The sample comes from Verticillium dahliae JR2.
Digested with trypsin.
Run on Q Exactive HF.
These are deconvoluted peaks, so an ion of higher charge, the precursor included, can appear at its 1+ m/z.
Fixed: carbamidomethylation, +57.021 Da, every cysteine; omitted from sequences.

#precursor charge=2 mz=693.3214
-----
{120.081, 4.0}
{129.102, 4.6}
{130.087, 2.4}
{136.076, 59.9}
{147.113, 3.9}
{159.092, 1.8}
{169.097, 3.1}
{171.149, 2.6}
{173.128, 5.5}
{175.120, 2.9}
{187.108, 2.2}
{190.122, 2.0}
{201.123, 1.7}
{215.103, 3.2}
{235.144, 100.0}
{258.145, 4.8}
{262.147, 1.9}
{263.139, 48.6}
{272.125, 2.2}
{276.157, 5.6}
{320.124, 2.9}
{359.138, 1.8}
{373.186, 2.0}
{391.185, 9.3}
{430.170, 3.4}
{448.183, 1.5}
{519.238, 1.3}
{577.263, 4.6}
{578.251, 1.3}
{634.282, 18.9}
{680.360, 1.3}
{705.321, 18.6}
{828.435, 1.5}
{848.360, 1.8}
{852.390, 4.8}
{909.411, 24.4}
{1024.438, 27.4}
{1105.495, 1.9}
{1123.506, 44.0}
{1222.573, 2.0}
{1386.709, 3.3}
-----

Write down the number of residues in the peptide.
The peptide has 12 residues.

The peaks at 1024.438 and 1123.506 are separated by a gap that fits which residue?
The difference is 99.068, which corresponds to valine (V), residue mass 99.068.

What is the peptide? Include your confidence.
{"YVVDGFAGWDEK": "99%"}

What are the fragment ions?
[(120.081, "F immonium"), (129.102, "y1-H2O"), (130.087, "y1-NH3"), (136.076, "Y immonium"), (147.113, "y1"), (159.092, "W immonium"), (187.108, "internal-VD-CO"), (215.103, "internal-VD"), (235.144, "a2"), (258.145, "y2-H2O"), (263.139, "b2"), (272.125, "internal-VDG"), (276.157, "y2"), (320.124, "internal-DGF"), (359.138, "internal-GWD"), (391.185, "y3"), (430.170, "internal-AGWD"), (577.263, "y4"), (634.282, "y5"), (705.321, "y6"), (852.390, "y7"), (909.411, "y8"), (1024.438, "y9"), (1105.495, "y10-H2O"), (1123.506, "y10"), (1222.573, "y11")]

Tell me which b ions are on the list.
b2.

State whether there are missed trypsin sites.
None.

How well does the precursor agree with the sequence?
From the calculated m/z, 693.3222, an error of -1.2 ppm follows.